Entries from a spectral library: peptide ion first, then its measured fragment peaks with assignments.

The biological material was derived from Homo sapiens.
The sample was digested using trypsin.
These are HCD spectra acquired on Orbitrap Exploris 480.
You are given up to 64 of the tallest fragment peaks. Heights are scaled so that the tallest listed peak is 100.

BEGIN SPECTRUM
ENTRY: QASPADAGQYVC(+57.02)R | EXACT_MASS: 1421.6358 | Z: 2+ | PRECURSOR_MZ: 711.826
No.;mz;Relative [%];ion
1;110.072;9.6;
2;120.081;30.4;
3;129.103;11.1;
4;130.087;13.0;
5;141.103;7.1;int(PA-CO)
6;147.113;31.4;
7;154.098;11.0;
8;155.082;11.2;
9;167.094;6.4;
10;169.097;6.0;int(PA)
11;172.108;19.0;a2
12;175.119;8.9;y1
13;182.092;13.5;b2-H2O
14;183.077;11.3;b2-NH3
15;187.144;7.4;
16;195.088;13.0;
17;200.103;29.3;b2
18;212.103;22.5;
19;239.114;53.0;
20;260.198;13.6;
21;269.126;11.6;b3-H2O
22;270.109;7.6;b3-NH3
23;284.123;24.0;int(PAD)
24;287.136;21.0;b3
25;314.153;5.8;
26;330.183;6.4;
27;335.150;11.8;y2
28;359.174;11.1;
29;361.245;15.9;
30;371.156;6.0;int(SPAD)
31;408.187;9.8;
32;434.222;7.1;y3
33;456.192;5.8;
34;457.170;7.9;
35;473.214;16.1;
36;474.199;100.0;
37;481.718;6.4;
38;568.755;24.4;
39;569.268;8.3;
40;581.784;7.6;
41;597.282;14.1;y4
42;683.372;6.5;
43;686.321;7.4;
44;693.819;7.6;
45;702.820;33.3;precursor-H2O(2+)
46;782.361;34.6;y6
47;815.363;36.0;
48;853.398;53.6;y7
49;962.424;26.5;
50;968.424;40.2;y8
51;1033.506;10.8;
52;1039.456;23.6;y9
53;1061.495;17.2;
54;1062.512;11.7;
55;1118.520;11.2;
56;1134.562;6.9;
57;1135.561;8.5;
58;1136.519;74.8;y10
59;1144.547;9.2;
60;1145.546;15.9;
61;1162.550;17.8;
62;1223.548;33.0;y11
63;1247.662;10.0;
64;1294.558;6.6;
END SPECTRUM
Match confidence: 99%

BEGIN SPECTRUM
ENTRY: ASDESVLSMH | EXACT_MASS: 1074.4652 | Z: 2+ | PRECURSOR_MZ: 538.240
No.;mz;Relative [%];ion
1;110.071;7.5;H immonium
2;114.225;3.1;
3;114.646;3.5;
4;120.081;4.8;
5;131.082;10.9;a2
6;133.060;3.9;
7;136.076;6.4;
8;140.379;3.4;
9;141.065;3.5;b2-H2O
10;148.045;3.5;
11;149.027;5.6;
12;156.077;25.8;y1
13;159.076;5.9;b2
14;166.053;79.4;
15;168.049;8.6;
16;185.165;9.6;
17;187.108;5.5;
18;201.123;6.9;
19;203.066;3.9;
20;217.082;4.6;
21;245.075;6.8;
22;256.094;5.7;b3-H2O
23;265.122;9.9;
24;267.115;3.3;
25;274.100;3.7;b3
26;287.118;6.7;y2
27;368.726;3.7;
28;369.261;4.3;
29;370.264;4.4;
30;374.150;10.1;y3
31;487.233;10.4;y4
32;496.785;4.6;
33;505.791;13.8;
34;543.890;3.8;
35;586.297;4.0;y5
36;595.361;6.1;
37;596.358;10.3;
38;647.553;4.3;
39;673.324;6.7;y6
40;695.433;7.0;
41;697.371;3.8;
42;738.477;4.5;
43;763.073;3.7;
44;793.444;3.8;
45;802.366;4.4;y7
46;809.449;47.8;
47;810.451;100.0;
48;881.527;4.8;
49;908.522;5.4;
50;909.517;18.1;
51;917.404;4.3;y8
END SPECTRUM
Match confidence: 99%

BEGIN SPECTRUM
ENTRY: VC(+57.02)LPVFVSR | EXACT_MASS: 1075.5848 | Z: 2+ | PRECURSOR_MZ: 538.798
No.;mz;Relative [%];ion
1;110.072;5.6;
2;117.102;19.0;
3;120.081;10.4;F immonium
4;129.102;11.4;
5;130.086;4.7;
6;133.043;3.5;C(cam) immonium
7;133.061;2.8;
8;136.076;33.0;
9;136.088;2.5;
10;143.118;6.7;
11;147.113;10.1;
12;169.097;3.0;int(VS-H2O)
13;169.134;6.2;int(PV-CO)
14;173.093;2.7;
15;173.129;4.1;
16;175.119;10.4;y1
17;179.049;3.8;
18;187.108;3.7;int(VS)
19;187.144;3.5;
20;197.127;7.0;int(PV)
21;199.182;4.8;
22;201.124;5.1;
23;211.147;2.8;int(LP)
24;218.149;3.3;
25;228.134;2.6;
26;232.111;12.6;a2
27;243.079;10.3;
28;246.128;10.0;int(C(+57.02)L-CO)
29;249.160;16.8;
30;260.106;44.8;b2
31;260.197;7.4;
32;262.152;2.8;y2
33;263.140;4.9;
34;274.122;3.3;int(C(+57.02)L)
35;277.155;5.0;
36;282.182;9.1;
37;334.175;5.2;int(FVS)
38;343.161;2.6;
39;344.197;5.5;y3-NH3
40;346.208;4.2;
41;352.708;10.5;y6(2+)
42;373.191;3.8;b3
43;389.185;4.1;
44;457.240;5.8;
45;474.269;5.7;
46;498.337;3.5;
47;507.276;2.9;
48;508.288;12.1;y4
49;517.273;2.5;
50;585.298;13.8;
51;587.348;5.2;
52;607.357;5.4;y5
53;630.359;6.6;
54;658.393;5.2;
55;686.396;4.2;y6-H2O
56;687.383;5.0;y6-NH3
57;704.409;100.0;y6
58;787.433;5.1;
59;800.462;32.3;y7-NH3
60;817.494;35.0;y7
61;817.679;3.2;
62;827.422;3.4;
63;913.542;4.4;
64;977.519;9.4;y8
END SPECTRUM
Match confidence: 99%

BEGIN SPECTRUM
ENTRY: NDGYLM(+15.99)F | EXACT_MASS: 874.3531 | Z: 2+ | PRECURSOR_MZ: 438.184
No.;mz;Relative [%];ion
1;110.071;13.1;
2;120.081;100.0;F immonium
3;129.102;5.3;
4;136.075;35.6;Y immonium
5;158.093;6.3;
6;166.086;47.6;y1
7;173.129;7.7;
8;175.119;32.1;
9;180.102;11.9;
10;182.081;13.9;
11;184.071;9.6;
12;185.056;6.5;
13;185.165;8.8;
14;199.181;10.9;
15;202.082;10.8;a2
16;213.087;5.7;
17;221.092;9.6;
18;227.175;10.7;
19;229.101;7.5;
20;230.077;38.3;b2
21;234.135;5.6;
22;235.118;25.4;
23;249.123;22.4;y2-CH4SO
24;261.128;10.2;
25;271.176;12.5;
26;287.098;30.5;b3
27;288.203;16.8;
28;301.165;5.7;
29;313.122;15.6;y2
30;332.135;16.0;
31;334.176;7.3;int(GYL)
32;336.119;8.2;int(DGY)
33;345.153;11.8;
34;346.102;13.1;
35;354.155;7.3;
36;362.207;21.5;y3-CH4SO
37;366.156;8.0;
38;376.154;6.4;
39;387.131;9.6;
40;389.159;19.9;
41;401.287;39.5;
42;403.193;5.2;
43;404.156;5.9;
44;416.108;6.9;
45;422.165;17.9;a4
46;433.137;5.5;b4-NH3
47;445.172;7.3;
48;450.162;25.0;b4
49;463.184;5.9;
50;513.208;10.0;
51;514.370;63.2;
52;518.226;5.5;
53;529.193;5.3;
54;535.251;7.9;
55;550.317;5.1;
56;564.223;10.4;
57;582.230;12.1;
58;600.237;18.5;
59;613.438;33.6;
60;653.303;8.3;
61;663.292;5.6;
62;671.311;9.5;
63;681.297;16.2;
64;699.310;14.4;
END SPECTRUM
Match confidence: 98%

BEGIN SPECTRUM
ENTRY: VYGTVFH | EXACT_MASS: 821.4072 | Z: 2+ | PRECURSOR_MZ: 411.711
No.;mz;Relative [%];ion
1;110.071;25.8;H immonium
2;115.087;2.6;
3;120.081;16.0;F immonium
4;129.102;13.3;
5;132.183;2.1;
6;133.076;5.7;
7;136.062;3.9;
8;136.076;100.0;Y immonium
9;137.769;2.1;
10;141.065;2.5;
11;147.113;3.7;
12;156.061;5.0;
13;156.077;76.9;y1
14;156.092;4.1;
15;156.138;52.2;
16;159.091;4.8;
17;173.130;9.2;int(TV-CO)
18;175.119;12.0;
19;182.082;5.2;
20;201.124;4.3;int(TV)
21;221.129;2.7;
22;235.113;3.8;
23;235.144;37.3;a2
24;236.104;2.6;
25;240.045;2.2;
26;240.135;17.2;int(GTV-H2O)
27;254.150;4.0;
28;255.149;3.1;
29;258.145;6.5;int(GTV)
30;263.140;3.9;b2
31;272.175;2.6;
32;285.135;9.5;y2-H2O
33;288.206;2.8;
34;303.145;43.8;y2
35;304.138;2.1;
36;322.140;4.8;int(YGT)
37;359.241;13.8;
38;387.215;2.5;
39;393.211;2.4;
40;402.212;3.0;y3
41;403.201;4.4;precursor-NH3(2+)
42;435.225;3.9;
43;458.315;3.4;
44;503.254;2.6;y4
45;542.273;5.0;y5-H2O
46;560.281;15.9;y5
47;573.338;4.6;
48;612.733;2.0;
49;618.301;3.2;
50;623.310;3.9;
51;655.072;2.3;
52;723.347;8.9;y6
END SPECTRUM
Match confidence: 99%